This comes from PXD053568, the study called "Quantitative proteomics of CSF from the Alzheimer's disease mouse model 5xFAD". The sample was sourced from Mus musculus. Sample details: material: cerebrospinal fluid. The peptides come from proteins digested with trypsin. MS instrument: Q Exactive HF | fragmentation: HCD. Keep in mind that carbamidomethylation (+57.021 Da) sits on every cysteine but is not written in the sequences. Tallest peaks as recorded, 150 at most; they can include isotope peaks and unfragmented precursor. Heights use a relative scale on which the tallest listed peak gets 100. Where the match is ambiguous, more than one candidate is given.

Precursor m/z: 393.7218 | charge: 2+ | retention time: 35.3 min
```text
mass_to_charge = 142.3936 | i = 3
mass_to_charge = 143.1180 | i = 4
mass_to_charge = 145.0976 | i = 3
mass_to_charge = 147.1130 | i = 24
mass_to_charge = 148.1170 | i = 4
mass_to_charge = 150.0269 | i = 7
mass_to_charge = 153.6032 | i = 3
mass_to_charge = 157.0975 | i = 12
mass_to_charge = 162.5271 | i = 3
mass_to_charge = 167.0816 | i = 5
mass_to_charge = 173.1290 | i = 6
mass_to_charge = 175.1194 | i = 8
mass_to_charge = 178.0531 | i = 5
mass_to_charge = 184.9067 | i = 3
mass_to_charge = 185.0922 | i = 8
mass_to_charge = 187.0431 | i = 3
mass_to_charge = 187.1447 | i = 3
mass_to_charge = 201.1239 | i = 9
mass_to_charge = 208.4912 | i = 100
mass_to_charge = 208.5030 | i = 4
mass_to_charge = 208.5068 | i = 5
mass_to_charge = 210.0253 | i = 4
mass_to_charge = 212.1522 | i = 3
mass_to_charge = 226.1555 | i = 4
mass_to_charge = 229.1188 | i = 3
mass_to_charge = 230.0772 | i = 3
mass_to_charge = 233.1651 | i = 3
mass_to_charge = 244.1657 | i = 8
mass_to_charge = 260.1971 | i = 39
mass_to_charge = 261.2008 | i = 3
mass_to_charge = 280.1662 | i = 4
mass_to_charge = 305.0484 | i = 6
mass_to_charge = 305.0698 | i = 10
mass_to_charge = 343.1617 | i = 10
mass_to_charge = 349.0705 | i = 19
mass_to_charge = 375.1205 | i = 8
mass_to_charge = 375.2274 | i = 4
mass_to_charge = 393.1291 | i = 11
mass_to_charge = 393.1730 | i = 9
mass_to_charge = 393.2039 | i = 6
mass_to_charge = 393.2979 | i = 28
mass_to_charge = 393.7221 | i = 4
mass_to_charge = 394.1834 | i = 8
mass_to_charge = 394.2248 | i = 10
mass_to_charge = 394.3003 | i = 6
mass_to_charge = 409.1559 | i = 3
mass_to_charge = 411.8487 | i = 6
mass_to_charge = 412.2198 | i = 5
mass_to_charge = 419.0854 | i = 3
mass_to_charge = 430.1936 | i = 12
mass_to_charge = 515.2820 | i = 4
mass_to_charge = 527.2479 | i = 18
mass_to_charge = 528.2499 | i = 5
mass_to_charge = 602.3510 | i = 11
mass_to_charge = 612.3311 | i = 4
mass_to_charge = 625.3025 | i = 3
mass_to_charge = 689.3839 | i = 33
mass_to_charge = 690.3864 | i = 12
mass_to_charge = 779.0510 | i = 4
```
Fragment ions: 147.1130: y1 +K | 260.1971: y2 +I | 375.2274: y3 +D | 602.3510: y5 +LN | 689.3839: y6 +S | 185.0922: b2 +PS | 412.2198: b4 +LN | 527.2479: b5 +D | 167.0816: b2-H2O | 280.1662: b3-H2O | 157.0975: a2 | 393.7221: precursor^2 | 343.1617: LND internal | 430.1936: SLND internal | 148.1170: y1 M+1 | 261.2008: y2 M+1 | 528.2499: b5 M+1 | 690.3864: y6 M+1
Sequence: PSLNDIK, 0.80
Observed mass: 785.429 Da